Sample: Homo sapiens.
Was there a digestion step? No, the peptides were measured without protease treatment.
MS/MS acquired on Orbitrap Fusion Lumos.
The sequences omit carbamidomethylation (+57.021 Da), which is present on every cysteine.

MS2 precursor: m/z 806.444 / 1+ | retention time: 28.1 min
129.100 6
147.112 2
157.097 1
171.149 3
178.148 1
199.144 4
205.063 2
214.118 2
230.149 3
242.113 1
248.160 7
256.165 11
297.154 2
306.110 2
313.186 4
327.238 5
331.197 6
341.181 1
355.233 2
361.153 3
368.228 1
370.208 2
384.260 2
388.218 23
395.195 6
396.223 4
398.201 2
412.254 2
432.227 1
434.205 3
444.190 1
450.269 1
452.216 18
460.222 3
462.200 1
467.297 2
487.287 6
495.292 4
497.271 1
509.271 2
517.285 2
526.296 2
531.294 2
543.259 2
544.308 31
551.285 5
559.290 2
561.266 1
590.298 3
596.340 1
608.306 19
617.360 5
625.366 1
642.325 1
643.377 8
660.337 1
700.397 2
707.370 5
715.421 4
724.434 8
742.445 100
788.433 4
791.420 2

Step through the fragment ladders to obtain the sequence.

The precursor's neutral mass is 805.437 Da, given m/z 806.444 and charge 1+.

The y ladder begins at 19.018 (water plus a proton) and is read from the C-terminus:
y1 147.112: +128.094 = K
y2 248.160: +101.048 = T
y3 395.195: +147.035 = M(+15.99)
y4 452.216: +57.021 = G
y5 551.285: +99.069 = V
y6 608.306: +57.021 = G
y7 707.370: +99.064 = V
Step from the last y ion to MH+: 99.07 = V

The b-ion series, read from the N-terminus, with a start of 1.007 (one proton):
b2 199.144: +198.137 = a gap consistent with V + V
b3 256.165: +57.021 = G
b4 355.233: +99.068 = V
b5 412.254: +57.021 = G
b6 559.290: +147.036 = M(+15.99)
b7 660.337: +101.047 = T
MH+ less water exceeds the last b ion by 128.10, corresponding to K

For the matched peptide, VVGVGM[Oxidation]TK, the calculated mass is 805.437 Da.

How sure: high
Fragment matches: {"y1": 147.112, "a2": 171.149, "b2": 199.144, "int GVG": 214.118, "y2-H2O": 230.149, "y2": 248.160, "b3": 256.165, "int GM[Oxidation]T": 306.110, "int VGVG": 313.186, "a4": 327.238, "y3-CH4SO": 331.197, "b4": 355.233, "int GVGM[Oxidation]": 361.153, "a5": 384.260, "y4-CH4SO": 388.218, "y3": 395.195, "b5": 412.254, "y4-H2O": 434.205, "y4": 452.216, "y5-CH4SO": 487.287, "b6-CH4SO": 495.292, "a6": 531.294, "y6-CH4SO": 544.308, "y5": 551.285, "b6": 559.290, "y6-H2O": 590.298, "b7-CH4SO": 596.340, "y6": 608.306, "b7-H2O": 642.325, "y7-CH4SO": 643.377, "b7": 660.337, "y7": 707.370, "precursor-CH4SO": 742.445, "precursor-H2O": 788.433}